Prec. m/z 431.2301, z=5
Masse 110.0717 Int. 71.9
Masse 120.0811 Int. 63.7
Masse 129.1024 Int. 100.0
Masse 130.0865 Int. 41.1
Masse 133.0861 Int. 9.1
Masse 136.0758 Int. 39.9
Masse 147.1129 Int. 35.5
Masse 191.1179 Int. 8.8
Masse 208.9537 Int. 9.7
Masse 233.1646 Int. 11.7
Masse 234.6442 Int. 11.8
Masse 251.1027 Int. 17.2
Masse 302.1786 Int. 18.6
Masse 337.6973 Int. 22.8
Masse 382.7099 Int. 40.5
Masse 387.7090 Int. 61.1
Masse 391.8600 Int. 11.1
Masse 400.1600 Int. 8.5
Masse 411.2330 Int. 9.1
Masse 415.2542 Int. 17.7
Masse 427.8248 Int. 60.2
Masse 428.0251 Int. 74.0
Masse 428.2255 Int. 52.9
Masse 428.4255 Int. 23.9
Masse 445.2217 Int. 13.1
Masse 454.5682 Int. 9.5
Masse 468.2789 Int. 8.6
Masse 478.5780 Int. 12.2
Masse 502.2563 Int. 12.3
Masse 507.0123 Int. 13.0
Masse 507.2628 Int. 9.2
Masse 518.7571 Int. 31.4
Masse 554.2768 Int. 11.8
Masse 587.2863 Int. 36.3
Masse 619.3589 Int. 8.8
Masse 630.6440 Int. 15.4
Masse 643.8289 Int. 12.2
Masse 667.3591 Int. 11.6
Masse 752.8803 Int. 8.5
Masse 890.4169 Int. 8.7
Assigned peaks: 129.1024 -> y1-H2O | 428.0251 -> p-NH3(5+)+i | 110.0717 -> imm H | 120.0811 -> imm F | 387.7090 -> y7(2+) | 427.8248 -> p-NH3(5+) | 428.2255 -> p-NH3(5+)+2i | 130.0865 -> y1-NH3 | 136.0758 -> imm Y | 587.2863 -> y10(2+) | 147.1129 -> y1 | 518.7571 -> y9(2+) | 428.4255 -> p-NH3(5+)+3i | 445.2217 -> y8(2+) | 502.2563 -> y13(3+) | 643.8289 -> y11(2+) | 478.5780 -> y12(3+) | 234.6442 -> b4-NH3(2+) | 391.8600 -> y10(3+) | 468.2789 -> b4-NH3 | 752.8803 -> y13(2+) | 400.1600 -> internal HFD
Proposed peptides:
1. KLKDYAFIHFDERDGAVK - 90%
Chemical formula: C99H150N26O28 | Precursor error: +1.3 ppm | Protein match: Heterogeneous nuclear ribonucleoprotein Q (SYNCRIP, O60506) | Location: 369-386 | Measured neutral mass: 2151.114 Da | Order not shown by the fragments: K1-Y5, E12-V17

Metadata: The analysed material came from Homo sapiens. Sample details: strain: HEK293T; medium: DMEM with 10% fetal calf serum and 2 mM glutamine; method: Q Exactive, HCD, label-free. The protease used was trypsin. MS/MS fragmentation: HCD.